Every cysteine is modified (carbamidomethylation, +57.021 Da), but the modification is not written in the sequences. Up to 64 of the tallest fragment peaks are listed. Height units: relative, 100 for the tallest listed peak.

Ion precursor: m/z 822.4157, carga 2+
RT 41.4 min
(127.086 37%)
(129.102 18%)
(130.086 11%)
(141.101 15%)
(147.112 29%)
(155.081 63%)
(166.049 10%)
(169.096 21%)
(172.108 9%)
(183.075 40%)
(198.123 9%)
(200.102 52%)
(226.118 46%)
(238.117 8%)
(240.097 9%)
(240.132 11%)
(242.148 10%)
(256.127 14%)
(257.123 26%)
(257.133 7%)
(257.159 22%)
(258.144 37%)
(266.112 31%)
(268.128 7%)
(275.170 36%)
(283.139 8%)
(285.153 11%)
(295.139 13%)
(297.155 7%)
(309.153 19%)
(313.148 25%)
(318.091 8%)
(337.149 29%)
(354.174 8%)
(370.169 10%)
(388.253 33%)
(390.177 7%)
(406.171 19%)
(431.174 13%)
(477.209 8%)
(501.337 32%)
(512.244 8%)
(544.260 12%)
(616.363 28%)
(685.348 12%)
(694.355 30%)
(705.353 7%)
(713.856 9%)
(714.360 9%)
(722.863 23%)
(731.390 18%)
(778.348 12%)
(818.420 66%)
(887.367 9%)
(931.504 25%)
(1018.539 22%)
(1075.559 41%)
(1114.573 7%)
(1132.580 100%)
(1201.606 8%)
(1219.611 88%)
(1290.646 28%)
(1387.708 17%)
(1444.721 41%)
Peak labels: 147.112 y1 +K | 275.170 y2 +Q | 388.253 y3 +L | 501.337 y4 +L | 616.363 y5 +D | 731.390 y6 +D | 818.420 y7 +S | 931.504 y8 +I | 1018.539 y9 +S | 1075.559 y10 +G | 1132.580 y11 +G | 1219.611 y12 +S | 1290.646 y13 +A | 1387.708 y14 +P | 694.355 y14++ | 1444.721 y15 +G | 722.863 y15++ | 200.102 b2 +AQ | 257.123 b3 +G | 354.174 b4 +P | 512.244 b6 +AS | 129.102 y1-H2O | 130.086 y1-NH3 | 257.159 y2-H2O | 258.144 y2-NH3 | 714.360 y6-NH3 | 1114.573 y11-H2O | 1201.606 y12-H2O | 685.348 y14-H2O++ | 713.856 y15-H2O++ | 183.075 b2-NH3 | 240.097 b3-NH3 | 337.149 b4-NH3 | 172.108 a2 | 127.086 int GP-CO | 141.101 int PA-CO | 155.081 int GP | 169.096 int PA | 226.118 int GPA | 238.117 int PAS-H2O | 242.148 int LQ | 256.127 int PAS | 283.139 int QGP | 313.148 int GPAS | 318.091 int SDD | 370.169 int PASGG | 431.174 int ISDD
Assignment: AQGPASGGSISDDLLQK - near certain, 99%
Modified residues: none
Error: +0.4 ppm
Share of listed intensity explained: 86%
Cleavages seen: 15 of 16
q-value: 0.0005
Protein match: Demethylmenaquinone methyltransferase (PTTT1_LOCUS46377, A0A8J9T519)
Location: 23-39
Taxon: Phaeodactylum tricornutum
Observed mass: 1642.817 Da
Order not fixed by the main ion series: A1-Q2

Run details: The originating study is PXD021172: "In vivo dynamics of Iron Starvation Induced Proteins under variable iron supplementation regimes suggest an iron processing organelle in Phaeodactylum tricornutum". Organism: Phaeodactylum tricornutum. Experimental condition: material: cells. Protease: trypsin. Instrument: Q Exactive Plus.